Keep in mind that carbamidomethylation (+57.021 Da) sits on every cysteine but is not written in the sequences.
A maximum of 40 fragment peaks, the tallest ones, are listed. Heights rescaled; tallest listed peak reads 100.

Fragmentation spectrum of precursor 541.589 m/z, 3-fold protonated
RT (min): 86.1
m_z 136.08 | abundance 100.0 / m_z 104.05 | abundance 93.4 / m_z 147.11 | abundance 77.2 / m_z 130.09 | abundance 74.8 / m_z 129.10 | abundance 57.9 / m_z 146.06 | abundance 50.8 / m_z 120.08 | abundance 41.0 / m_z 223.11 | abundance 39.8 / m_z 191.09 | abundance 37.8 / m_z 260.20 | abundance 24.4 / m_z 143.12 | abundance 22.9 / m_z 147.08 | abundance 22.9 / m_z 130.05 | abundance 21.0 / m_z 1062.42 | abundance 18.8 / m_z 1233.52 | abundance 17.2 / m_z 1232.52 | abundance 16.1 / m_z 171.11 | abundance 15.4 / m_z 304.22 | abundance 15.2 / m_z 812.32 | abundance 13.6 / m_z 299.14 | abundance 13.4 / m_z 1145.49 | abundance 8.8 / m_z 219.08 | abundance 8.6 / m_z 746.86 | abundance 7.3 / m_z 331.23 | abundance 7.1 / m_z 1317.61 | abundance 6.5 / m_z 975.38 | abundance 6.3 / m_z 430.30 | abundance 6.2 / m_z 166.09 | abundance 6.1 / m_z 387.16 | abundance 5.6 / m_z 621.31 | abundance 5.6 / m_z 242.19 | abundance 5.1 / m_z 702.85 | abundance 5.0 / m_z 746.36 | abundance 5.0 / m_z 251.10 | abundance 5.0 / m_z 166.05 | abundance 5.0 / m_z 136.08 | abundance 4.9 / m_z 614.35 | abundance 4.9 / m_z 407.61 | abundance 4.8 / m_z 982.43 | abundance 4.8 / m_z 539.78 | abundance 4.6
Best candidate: MSYYFDRDDVALK, probability 99%
Mods: none; Molecular formula: C73H107N17O23S; Matched intensity: 73%; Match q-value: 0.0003; Source protein: Ferritin heavy chain (FTH1, P02794); Protein's organism: Homo sapiens; Measured neutral mass: 1621.745 Da; Specificity: one end was not made by the enzyme
Fragment annotation:
104.05,Imm-M
120.08,Imm-F
129.10,y1-H2O
130.09,y1-NH3
136.08,Imm-Y
143.12,int VA-CO
147.11,y1
171.11,int VA
191.09,a2
219.08,b2
223.11,int SY-CO
242.19,y2-H2O
251.10,int SY
260.20,y2
331.23,y3
387.16,int DRD
430.30,y4
539.78,y9++
621.31,y10++
702.85,y11++
746.36,y12++
746.86,y12++ isotope

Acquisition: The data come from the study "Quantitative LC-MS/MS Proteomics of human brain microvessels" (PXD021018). The sample is from Homo sapiens. Experimental condition: material: brain microvessels; extract: tryptic peptides (FASP). Proteolysis: trypsin. Which instrument and fragmentation? Q Exactive HF and HCD.